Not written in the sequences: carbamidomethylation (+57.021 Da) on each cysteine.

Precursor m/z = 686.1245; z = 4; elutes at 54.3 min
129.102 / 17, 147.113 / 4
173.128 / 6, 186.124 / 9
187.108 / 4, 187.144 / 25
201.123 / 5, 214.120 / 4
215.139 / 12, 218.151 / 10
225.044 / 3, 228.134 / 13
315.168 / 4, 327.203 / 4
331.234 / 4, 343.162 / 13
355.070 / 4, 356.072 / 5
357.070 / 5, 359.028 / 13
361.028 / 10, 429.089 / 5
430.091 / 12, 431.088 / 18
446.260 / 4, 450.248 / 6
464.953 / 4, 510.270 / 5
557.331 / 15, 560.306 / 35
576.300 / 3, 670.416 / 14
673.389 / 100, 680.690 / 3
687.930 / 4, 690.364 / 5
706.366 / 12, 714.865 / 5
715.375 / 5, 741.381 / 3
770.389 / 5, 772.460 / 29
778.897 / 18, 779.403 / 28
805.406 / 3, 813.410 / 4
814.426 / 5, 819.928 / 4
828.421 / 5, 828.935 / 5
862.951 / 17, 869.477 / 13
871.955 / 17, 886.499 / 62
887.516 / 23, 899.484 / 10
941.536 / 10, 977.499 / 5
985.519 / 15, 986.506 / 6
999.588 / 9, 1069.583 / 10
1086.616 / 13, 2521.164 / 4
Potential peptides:
  TLKDVLNDSENKAQVSLNVLNDLAK | firm, 99%
Source protein: Utrophin (UTRN, P46939) | Protein positions: 918-942 | Observed mass: 2740.469 Da | Stretches of unproven order: T1-L2, K3-V5, N7-D8, E10-A13
Matched peaks:
y(1)-18: 129.102
y(1): 147.113
int(NV-28): 186.124
int(VS): 187.108
a(2): 187.144
y(2)-17: 201.123
int(NV): 214.120
b(2): 215.139
y(2): 218.151
int(LN): 228.134
int(QVS): 315.168
b(6)-17(2+): 327.203
y(3): 331.234
int(LND): 343.162
y(4): 446.260
b(8)(2+): 450.248
b(5): 557.331
y(5): 560.306
b(6): 670.416
y(6): 673.389
b(19)(3+): 690.364
b(13)-17(2+): 706.366
b(13)(2+): 714.865
b(14)-17(2+): 770.389
y(7): 772.460
b(14)(2+): 778.897
b(14)(2+) 13C: 779.403
b(15)-17(2+): 819.928
b(15)(2+): 828.421
b(16)-18(2+): 862.951
y(8)-17: 869.477
b(16)(2+): 871.955
y(8): 886.499
b(8): 899.484
b(18)(2+): 985.519
b(9): 986.506
y(9): 999.588
y(10)-17: 1069.583
y(10): 1086.616

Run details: The sample derives from Homo sapiens. The proteins had been digested by trypsin. The technique used to fragment the peptides was HCD.